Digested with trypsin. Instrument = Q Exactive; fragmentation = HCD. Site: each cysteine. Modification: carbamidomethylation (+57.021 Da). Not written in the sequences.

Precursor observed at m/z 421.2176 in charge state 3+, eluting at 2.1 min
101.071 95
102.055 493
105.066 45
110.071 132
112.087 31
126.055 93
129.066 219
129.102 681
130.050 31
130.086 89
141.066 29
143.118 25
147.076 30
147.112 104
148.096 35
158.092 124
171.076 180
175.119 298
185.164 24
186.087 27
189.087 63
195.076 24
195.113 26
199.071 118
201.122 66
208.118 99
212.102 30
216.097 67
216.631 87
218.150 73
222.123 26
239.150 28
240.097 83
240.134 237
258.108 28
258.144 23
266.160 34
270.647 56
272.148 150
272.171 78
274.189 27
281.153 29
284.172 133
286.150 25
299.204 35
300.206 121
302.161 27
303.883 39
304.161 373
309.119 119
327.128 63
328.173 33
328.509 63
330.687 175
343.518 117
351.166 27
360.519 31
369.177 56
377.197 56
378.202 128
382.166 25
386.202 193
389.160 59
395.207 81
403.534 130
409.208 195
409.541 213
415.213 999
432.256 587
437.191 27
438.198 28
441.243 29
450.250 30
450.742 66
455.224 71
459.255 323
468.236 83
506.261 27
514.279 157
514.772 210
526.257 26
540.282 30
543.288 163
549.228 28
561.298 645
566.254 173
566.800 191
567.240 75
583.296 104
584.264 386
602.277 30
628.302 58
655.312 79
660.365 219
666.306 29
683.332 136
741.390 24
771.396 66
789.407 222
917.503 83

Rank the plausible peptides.
- ESQKEVEKER (prob. 0.99)

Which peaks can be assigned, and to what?
415.213: precursor-H2O^3+, 561.298: y4, 432.256: y3, 102.055: a1, 584.264: b5-H2O, 304.161: y2, 459.255: y7^2+, 175.119: y1, 240.134: internal KE-H2O, 789.407: y6, 660.365: y5, 514.772: y8-NH3^2+, 386.202: y6-H2O^2+, 566.800: y9^2+, 330.687: y5^2+, 543.288: y4-H2O, 514.279: y8-H2O^2+, 272.148: y4-H2O^2+, 683.332: b6-H2O, 378.202: y9^3+, 158.092: y1-NH3, 199.071: b2-H2O, 208.118: y3-NH3^2+, 101.071: imm(Q), 216.631: y3^2+, 917.503: y7, 395.207: y6^2+, 455.224: b4-H2O, 216.097: internal SQ, 771.396: y6-H2O, 450.742: y7-NH3^2+, 189.087: a2, 327.128: b3-H2O, 112.087: imm(R-NH3), 450.250: y7-H2O^2+, 602.277: b5, 281.153: y4^2+, 286.150: y2-H2O, 258.144: internal KE